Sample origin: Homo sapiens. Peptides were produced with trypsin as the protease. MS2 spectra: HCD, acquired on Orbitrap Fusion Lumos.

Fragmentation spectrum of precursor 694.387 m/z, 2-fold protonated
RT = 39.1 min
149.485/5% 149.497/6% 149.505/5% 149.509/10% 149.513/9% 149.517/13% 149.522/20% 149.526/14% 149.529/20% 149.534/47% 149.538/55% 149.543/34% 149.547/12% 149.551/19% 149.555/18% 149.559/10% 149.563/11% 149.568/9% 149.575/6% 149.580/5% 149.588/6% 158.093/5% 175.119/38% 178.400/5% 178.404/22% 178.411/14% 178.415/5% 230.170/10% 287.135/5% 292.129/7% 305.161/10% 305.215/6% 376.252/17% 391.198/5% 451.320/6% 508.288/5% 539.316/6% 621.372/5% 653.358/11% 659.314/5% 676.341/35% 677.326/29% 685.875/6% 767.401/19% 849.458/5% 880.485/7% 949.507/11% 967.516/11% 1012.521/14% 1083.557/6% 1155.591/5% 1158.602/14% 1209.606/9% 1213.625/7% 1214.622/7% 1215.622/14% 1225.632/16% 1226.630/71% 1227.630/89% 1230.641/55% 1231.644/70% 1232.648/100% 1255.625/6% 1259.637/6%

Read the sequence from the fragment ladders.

For the precursor at m/z 694.387 in charge state 2+, the neutral mass is 1386.759 Da.

y series read C-terminus first; origin at water plus a proton (19.018):
y1 175.119: +156.101 = R
y? 508.288: +333.169 = a gap that this step does not resolve
y? 621.372: +113.084 = L/I
y? 849.458: +228.086 = a gap consistent with M + P, or N + N
y? 1012.521: +163.063 = Y
Gap from the last y ion to MH+: 375.25 = A with the terminal +304.21

b ions, from the N-terminus, starting at a proton (1.007):
b1 376.252: +375.245 = A with the terminal +304.21
b2 539.316: +163.064 = Y
b3 653.358: +114.042 = N
b4 767.401: +114.043 = N
b5 880.485: +113.084 = L/I
b6 967.516: +87.031 = S
From the last b ion to the whole peptide (MH+, less water): 402.24 = a gap that this step does not resolve

Given the precursor mass, the b ion at 967.516 and the y ion at 175.119 break bonds that are 246.14 apart: a gap consistent with F + V

Reading, N- to C-terminus: (+304.21)-AYNNLS<246.14>R (unresolved stretches are given as masses). Mass does not tell L from I, so L stands for either.

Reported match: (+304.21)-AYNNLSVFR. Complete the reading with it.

Gap 246.14 -> VF (246.137)
The whole peptide comes to 1386.758 Da, against 1386.759 measured.

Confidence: near certain
Assigned peaks:
ion	m/z
y1-NH3+	158.093
y1+	175.119
y2-NH3+	305.161
cleaved tag	305.215
b1+	376.252
y4+	508.288
b2+	539.316
y5+	621.372
b3+	653.358
parent-NH3++	685.875
b4+	767.401
y7+	849.458
b5+	880.485
b6-H2O+	949.507
b6+	967.516
y8+	1012.521